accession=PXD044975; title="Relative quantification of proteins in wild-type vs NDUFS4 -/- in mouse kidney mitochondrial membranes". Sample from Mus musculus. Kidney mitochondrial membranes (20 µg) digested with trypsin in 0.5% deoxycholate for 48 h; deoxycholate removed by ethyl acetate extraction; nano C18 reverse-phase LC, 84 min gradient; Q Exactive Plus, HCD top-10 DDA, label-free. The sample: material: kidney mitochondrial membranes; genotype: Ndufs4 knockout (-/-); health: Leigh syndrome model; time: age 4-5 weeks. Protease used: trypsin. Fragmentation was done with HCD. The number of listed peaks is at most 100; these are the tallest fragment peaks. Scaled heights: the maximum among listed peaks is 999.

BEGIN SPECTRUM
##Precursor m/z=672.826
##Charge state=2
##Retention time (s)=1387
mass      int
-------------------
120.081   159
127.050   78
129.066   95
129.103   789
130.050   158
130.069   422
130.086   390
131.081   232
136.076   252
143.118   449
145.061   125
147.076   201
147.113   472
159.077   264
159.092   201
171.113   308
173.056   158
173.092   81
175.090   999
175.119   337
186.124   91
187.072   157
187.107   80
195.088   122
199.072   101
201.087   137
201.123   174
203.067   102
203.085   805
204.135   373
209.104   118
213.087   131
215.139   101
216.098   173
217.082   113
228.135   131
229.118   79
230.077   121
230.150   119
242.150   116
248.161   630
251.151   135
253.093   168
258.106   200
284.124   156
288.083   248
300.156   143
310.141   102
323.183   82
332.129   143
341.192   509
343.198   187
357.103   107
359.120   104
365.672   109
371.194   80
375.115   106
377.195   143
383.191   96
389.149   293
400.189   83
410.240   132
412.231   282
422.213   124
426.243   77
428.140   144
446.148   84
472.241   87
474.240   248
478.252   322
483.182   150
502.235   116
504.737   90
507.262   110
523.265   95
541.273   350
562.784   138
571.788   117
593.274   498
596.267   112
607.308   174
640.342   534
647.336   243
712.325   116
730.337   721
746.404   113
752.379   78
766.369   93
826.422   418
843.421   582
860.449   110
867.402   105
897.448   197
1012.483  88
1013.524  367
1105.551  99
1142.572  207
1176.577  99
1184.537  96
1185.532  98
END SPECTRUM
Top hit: MAEGIIHDTETK [confident]
Molecular formula: C56H93N15O21S; Calculated monoisotopic mass: 1343.6391 Da; Bond coverage: 10 of 11; Source protein: Stress-70 protein, mitochondrial (Hspa9, P38647); Location: 584-595; Taxon: Mus musculus; Precursor neutral mass: 1343.637 Da; Peptide ends: one end was not made by the enzyme; Order not shown by the fragments: T9-E10
Fragment ions: 147.113 y1 +K | 248.161 y2 +T | 478.252 y4 +TE | 593.274 y5 +D | 730.337 y6 +H | 365.672 y6^2 | 843.421 y7 +I | 422.213 y7^2 | 1013.524 y9 +GI | 507.262 y9^2 | 1142.572 y10 +E | 571.788 y10^2 | 607.308 y11^2 +A | 203.085 b2 +MA | 332.129 b3 +E | 389.149 b4 +G | 502.235 b5 +I | 752.379 b7 +IH | 867.402 b8 +D | 129.103 y1-H2O | 130.086 y1-NH3 | 230.150 y2-H2O | 712.325 y6-H2O | 562.784 y10-H2O^2 | 175.090 a2 | 474.240 a5 | 258.106 int. AEG | 300.156 int. EGI | 371.194 int. AEGI | 483.182 int. HDTE